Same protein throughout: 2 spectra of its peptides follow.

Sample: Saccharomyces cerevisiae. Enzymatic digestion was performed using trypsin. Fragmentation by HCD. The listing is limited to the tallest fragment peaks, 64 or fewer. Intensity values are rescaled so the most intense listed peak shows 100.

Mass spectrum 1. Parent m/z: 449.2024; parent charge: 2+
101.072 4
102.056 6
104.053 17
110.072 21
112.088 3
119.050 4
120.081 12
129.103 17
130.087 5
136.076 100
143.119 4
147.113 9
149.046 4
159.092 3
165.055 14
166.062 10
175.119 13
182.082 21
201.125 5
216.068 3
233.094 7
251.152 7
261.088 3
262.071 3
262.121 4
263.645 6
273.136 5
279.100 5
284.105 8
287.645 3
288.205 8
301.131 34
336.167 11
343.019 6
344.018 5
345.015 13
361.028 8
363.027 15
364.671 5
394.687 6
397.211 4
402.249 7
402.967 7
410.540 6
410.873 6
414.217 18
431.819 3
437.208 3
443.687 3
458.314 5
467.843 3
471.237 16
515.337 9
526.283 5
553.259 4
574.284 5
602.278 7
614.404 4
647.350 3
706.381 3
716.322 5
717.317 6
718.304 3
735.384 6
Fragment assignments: 182.082 y1 +Y, 301.131 b2 +YH, 414.217 b3 +L, 471.237 b4 +G, 602.278 b5 +M, 716.322 b6 +N, 279.100 y2-NH3, 273.136 a2, 574.284 a5, 251.152 int(HL), 104.053 M immonium, 110.072 H immonium, 136.076 Y immonium
Sequence: YHLGMNY
Est. probability: 0.95

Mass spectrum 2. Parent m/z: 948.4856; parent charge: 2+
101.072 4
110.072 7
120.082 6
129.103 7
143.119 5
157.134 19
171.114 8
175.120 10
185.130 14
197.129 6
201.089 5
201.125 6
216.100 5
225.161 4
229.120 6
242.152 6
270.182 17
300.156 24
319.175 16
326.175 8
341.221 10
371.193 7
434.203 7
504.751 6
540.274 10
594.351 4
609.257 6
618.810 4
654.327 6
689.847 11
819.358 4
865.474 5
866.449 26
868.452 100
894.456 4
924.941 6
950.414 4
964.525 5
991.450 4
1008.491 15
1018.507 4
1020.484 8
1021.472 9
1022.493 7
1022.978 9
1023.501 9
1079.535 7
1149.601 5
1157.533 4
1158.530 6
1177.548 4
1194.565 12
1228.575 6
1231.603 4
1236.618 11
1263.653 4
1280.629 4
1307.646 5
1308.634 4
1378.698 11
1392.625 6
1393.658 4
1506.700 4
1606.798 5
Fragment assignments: 185.130 b2 +AI, 300.156 b3 +D, 371.193 b4 +A, 865.474 b8, 964.525 b9 +V, 1149.601 b11 +NA, 1263.653 b12 +N, 1378.698 b13 +D, 689.847 b13^2, 1606.798 b15 +VE, 201.125 y2-H2O, 157.134 a2, 110.072 H immonium, 120.082 F immonium
Sequence: AIDAPIFHVNANDVEAVT
Est. probability: 0.99

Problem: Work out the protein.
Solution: 2-oxoglutarate dehydrogenase, mitochondrial (KGD1, P20967).

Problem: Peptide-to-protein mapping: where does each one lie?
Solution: YHLGMNY (344-350), AIDAPIFHVNANDVEAVT (462-479).

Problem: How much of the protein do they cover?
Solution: The protein has 1014 residues and they cover 25 of them (2%).